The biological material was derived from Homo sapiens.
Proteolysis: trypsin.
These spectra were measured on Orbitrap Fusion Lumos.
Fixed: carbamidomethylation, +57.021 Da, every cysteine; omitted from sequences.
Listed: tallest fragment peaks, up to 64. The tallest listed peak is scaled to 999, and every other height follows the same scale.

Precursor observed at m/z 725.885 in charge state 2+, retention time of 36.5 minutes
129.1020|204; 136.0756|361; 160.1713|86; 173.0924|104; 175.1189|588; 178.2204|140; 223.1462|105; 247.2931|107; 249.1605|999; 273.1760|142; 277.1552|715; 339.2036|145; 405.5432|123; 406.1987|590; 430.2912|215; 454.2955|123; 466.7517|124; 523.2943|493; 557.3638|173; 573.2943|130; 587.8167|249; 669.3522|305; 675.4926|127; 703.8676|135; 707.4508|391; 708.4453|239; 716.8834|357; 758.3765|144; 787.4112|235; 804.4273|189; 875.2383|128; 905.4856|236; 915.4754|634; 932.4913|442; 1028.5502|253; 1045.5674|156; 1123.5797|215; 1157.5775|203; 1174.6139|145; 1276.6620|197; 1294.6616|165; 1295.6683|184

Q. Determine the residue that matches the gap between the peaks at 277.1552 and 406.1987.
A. With a residue mass of 129.0426, glutamate (E) matches the gap of 129.0435.

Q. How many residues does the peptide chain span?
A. Residue count: 13.

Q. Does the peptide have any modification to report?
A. No modification to report.

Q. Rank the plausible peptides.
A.
1. LYEIGAGTSEVRR (confidence 99%)

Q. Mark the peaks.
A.
imm Y	136.0756
y1	175.1189
a2	249.1605
b2	277.1552
b3	406.1987
y3	430.2912
y9 2+	466.7517
y10 2+	523.2943
y11 2+	587.8167
y12 2+	669.3522
p-H2O 2+	716.8834
b8-H2O	787.4112
y7	804.4273
y9-NH3	915.4754
y9	932.4913
y10-NH3	1028.5502
y10	1045.5674
y11-NH3	1157.5775
y11	1174.6139
b12	1276.6620

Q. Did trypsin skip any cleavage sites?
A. Total missed: 1 (after R12).